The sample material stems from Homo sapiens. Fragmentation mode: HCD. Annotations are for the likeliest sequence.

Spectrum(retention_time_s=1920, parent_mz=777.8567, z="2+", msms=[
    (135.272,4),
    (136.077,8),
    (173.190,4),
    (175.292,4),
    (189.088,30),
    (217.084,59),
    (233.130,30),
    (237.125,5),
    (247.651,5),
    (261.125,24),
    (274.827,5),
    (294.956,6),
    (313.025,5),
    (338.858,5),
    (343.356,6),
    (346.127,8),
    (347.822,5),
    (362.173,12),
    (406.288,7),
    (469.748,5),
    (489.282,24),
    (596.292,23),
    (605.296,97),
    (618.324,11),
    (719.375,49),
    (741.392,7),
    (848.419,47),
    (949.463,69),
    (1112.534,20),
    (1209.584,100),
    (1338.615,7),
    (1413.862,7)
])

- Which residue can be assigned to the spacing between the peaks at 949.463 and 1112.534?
  A residue mass of 163.063, that of tyrosine (Y), matches the observed gap of 163.071.

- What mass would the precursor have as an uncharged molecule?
  Subtract 1.00728 from the m/z and multiply the result by 2: 1553.699 Da.

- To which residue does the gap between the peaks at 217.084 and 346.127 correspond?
  Here the gap is 129.043, a match for glutamate (E) with its residue mass of 129.043.

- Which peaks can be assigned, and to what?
  y4 = 489.282; y5 = 618.324; y6 = 719.375; y7 = 848.419; y8 = 949.463; y9 = 1112.534; y10 = 1209.584; y10²⁺ = 605.296; b2 = 217.084; b3 = 346.127; y10-H2O²⁺ = 596.292; a2 = 189.088; internal-PY-CO = 233.130; internal-PY = 261.125; internal-PYT = 362.173; imm. Y = 136.077

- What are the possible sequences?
  SEEPYTETELNSR 99%